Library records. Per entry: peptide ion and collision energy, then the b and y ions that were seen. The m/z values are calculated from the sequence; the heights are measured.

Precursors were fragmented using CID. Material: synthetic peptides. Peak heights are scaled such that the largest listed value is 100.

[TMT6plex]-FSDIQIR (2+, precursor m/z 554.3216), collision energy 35
175.119, int 7 y1
288.203, int 3 y2
377.239, int 6 b1
416.262, int 2 y3
464.271, int 3 b2
529.346, int 98 y4
579.298, int 100 b3
644.373, int 2 y5
692.382, int 10 b4
731.405, int 8 y6
820.440, int 24 b5
933.524, int 11 b6

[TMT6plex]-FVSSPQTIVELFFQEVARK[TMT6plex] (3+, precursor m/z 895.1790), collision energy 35
266.692, int 1 y2²⁺
302.211, int 2 y3²⁺
351.745, int 2 y4²⁺
376.276, int 45 y1
377.239, int 29 b1
416.266, int 5 y5²⁺
476.307, int 24 b2
480.295, int 8 y6²⁺
532.377, int 11 y2
553.830, int 12 y7²⁺
563.339, int 23 b3
603.414, int 11 y3
627.364, int 10 y8²⁺
650.371, int 39 b4
683.906, int 20 y9²⁺
702.482, int 13 y4
747.424, int 6 b5
748.427, int 18 y10²⁺
797.961, int 19 y11²⁺
831.525, int 35 y5
854.503, int 16 y12²⁺
875.482, int 17 b6
905.027, int 6 y13²⁺
959.584, int 20 y6
969.057, int 6 y14²⁺
976.530, int 20 b7
1017.583, int 71 y15²⁺
1061.099, int 22 y16²⁺
1089.614, int 19 b8
1104.615, int 88 y17²⁺
1106.652, int 29 y7
1154.631, int 100 b18²⁺
1188.683, int 11 b9
1253.720, int 39 y8
1317.725, int 14 b10
1366.804, int 7 y9
1430.809, int 10 b11
1495.847, int 10 y10
1577.878, int 5 b12
1594.915, int 8 y11

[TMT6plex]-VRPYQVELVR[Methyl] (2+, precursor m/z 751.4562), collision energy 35
329.239, int 8 b1
401.287, int 26 y3
437.261, int 2 b5²⁺
485.340, int 13 b2
486.795, int 10 b6²⁺
530.330, int 3 y4
551.316, int 49 b7²⁺
587.341, int 6 y9²⁺
607.858, int 100 b8²⁺
629.398, int 4 y5
657.393, int 72 b9²⁺
745.456, int 4 b4
757.457, int 2 y6
873.514, int 5 b5
972.583, int 7 b6
1017.573, int 42 y8
1101.625, int 42 b7
1173.674, int 1 y9
1214.709, int 19 b8
1313.778, int 46 b9

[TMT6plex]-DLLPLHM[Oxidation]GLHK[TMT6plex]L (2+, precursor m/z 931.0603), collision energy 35
345.197, int 34 b1
458.281, int 42 b2
472.283, int 1 y6²⁺
489.360, int 19 y2
540.813, int 4 y7²⁺
571.365, int 100 b3
618.355, int 1 b9²⁺
626.419, int 20 y3
645.881, int 23 y9²⁺
668.418, int 5 b4
686.884, int 10 b10²⁺
702.423, int 6 y10²⁺
739.503, int 5 y4
758.965, int 30 y11²⁺
781.502, int 22 b5
796.524, int 23 y5
865.513, int 47 b11²⁺
918.561, int 15 b6
943.560, int 8 y6
1065.596, int 7 b7
1080.619, int 13 y7
1122.618, int 2 b8
1193.703, int 3 y8
1235.702, int 8 b9
1290.755, int 79 y9
1372.761, int 6 b10
1403.839, int 6 y10
1516.923, int 8 y11